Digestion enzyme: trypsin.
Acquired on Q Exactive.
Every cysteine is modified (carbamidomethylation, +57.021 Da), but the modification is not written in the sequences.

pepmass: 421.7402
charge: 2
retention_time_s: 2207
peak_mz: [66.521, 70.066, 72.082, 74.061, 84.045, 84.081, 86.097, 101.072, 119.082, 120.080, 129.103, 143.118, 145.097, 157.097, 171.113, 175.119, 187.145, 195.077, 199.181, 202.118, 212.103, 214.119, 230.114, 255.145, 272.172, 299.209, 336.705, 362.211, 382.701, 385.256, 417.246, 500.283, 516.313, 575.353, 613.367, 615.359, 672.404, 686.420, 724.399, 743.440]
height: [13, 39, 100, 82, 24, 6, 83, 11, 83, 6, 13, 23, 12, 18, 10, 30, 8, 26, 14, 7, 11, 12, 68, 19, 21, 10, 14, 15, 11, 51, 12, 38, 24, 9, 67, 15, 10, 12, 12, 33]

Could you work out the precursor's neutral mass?
Multiplying (m/z − 1.00728) by 2 gives a neutral mass of 841.466 Da.

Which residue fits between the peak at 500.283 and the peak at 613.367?
Spacing 113.084 -> leucine or isoleucine (L/I), residue mass 113.084.

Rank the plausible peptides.
1) TQIDLPR: firm, 99%

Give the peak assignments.
* 86.097 = immonium L/I
* 74.061 = a1
* 230.114 = b2
* 613.367 = y5
* 385.256 = y3
* 70.066 = immonium P
* 500.283 = y4
* 175.119 = y1
* 84.045 = immonium Q-NH3
* 272.172 = y2
* 255.145 = y2-NH3
* 362.211 = y6-H2O^2
* 724.399 = y6-NH3
* 101.072 = immonium Q
* 212.103 = b2-H2O
* 202.118 = a2
Probably co-isolated: VGGIVIER, charge 2, m/z 421.76; its peaks: b2 157.097, b3 214.119, y3 417.246, y4 516.313, y6 686.420, y7 743.440